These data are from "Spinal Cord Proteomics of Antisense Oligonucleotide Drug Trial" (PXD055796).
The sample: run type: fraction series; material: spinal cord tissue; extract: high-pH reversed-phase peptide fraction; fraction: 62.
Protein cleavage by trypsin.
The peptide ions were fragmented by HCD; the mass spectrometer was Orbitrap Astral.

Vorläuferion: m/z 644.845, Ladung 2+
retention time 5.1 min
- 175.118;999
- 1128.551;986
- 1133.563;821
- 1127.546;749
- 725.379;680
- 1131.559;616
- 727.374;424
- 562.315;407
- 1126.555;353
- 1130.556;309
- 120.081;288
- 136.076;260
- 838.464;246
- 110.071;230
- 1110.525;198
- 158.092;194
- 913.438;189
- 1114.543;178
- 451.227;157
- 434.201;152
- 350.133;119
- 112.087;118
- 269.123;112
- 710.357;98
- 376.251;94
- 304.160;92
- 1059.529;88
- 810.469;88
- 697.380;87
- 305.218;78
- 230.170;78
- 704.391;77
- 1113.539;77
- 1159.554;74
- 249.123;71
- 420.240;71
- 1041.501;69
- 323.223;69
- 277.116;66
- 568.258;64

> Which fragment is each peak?
112.087 -> immonium R-NH3, 120.081 -> immonium F, 136.076 -> immonium Y, 158.092 -> y1-NH3, 175.118 -> y1, 249.123 -> internal FE-CO, 277.116 -> internal FE, 304.160 -> y2, 350.133 -> internal GEY, 376.251 -> b1, 434.201 -> y3-NH3, 451.227 -> y3, 562.315 -> b3, 697.380 -> a4, 710.357 -> y5-NH3, 725.379 -> b4, 727.374 -> y5, 810.469 -> a5, 838.464 -> b5, 913.438 -> y7

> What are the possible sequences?
(+304.21)-AGEYIFER
Chance of being right: 0.99
Competing matches: none

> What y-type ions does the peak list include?
y1, y2, y3, y5 and y7.

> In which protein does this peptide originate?
Methylmalonate-semialdehyde/malonate-semialdehyde dehydrogenase [acylating], mitochondrial (ALDH6A1, Q02252), residues 265 to 272.

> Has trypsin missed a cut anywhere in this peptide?
Missed cleavages: none.